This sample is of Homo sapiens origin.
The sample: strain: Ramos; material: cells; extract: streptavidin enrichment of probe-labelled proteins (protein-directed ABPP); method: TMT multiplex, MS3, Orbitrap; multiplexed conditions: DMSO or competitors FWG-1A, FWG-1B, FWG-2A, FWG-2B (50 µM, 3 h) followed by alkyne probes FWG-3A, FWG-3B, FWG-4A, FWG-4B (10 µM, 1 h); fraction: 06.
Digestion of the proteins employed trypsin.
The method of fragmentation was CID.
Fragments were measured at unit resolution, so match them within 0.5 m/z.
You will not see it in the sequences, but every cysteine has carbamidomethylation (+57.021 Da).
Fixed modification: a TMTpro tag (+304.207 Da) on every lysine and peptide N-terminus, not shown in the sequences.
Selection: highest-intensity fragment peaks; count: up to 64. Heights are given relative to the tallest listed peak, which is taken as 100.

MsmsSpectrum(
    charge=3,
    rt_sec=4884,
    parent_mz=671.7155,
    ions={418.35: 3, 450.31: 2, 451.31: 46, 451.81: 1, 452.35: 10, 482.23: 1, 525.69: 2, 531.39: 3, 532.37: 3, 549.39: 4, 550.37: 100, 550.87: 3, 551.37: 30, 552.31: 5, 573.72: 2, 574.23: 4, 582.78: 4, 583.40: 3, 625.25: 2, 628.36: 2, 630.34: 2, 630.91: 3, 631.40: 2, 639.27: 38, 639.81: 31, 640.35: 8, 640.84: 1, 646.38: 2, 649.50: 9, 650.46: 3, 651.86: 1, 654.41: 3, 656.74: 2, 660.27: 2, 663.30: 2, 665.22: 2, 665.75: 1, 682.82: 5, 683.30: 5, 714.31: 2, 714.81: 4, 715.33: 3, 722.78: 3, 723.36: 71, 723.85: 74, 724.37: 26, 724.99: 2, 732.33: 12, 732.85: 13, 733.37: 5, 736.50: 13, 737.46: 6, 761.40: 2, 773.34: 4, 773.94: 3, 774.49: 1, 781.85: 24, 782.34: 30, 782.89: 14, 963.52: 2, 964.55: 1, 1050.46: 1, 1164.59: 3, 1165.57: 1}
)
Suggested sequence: IIDDSDSNLSVVK
Posterior probability: 80%
Close rivals: ILDDSDSNLSVVK [20%]
I/L variants: identical fragment masses.
Observed mass: 2012.125 Da
Labelled peaks (first sequence):
- 451.31: y1
- 550.37: y2
- 649.50: y3
- 736.50: y4
- 418.35: b1
- 531.39: b2
- 761.40: b4
- 1164.59: b8
- 582.78: b8^2
- 639.27: b9^2
- 682.82: b10^2
- 732.33: b11^2
- 782.34: b12^2
- 628.36: b3-H2O
- 630.34: b9-H2O^2
- 723.36: b11-H2O^2
- 650.46: y3 13C
- 737.46: y4 13C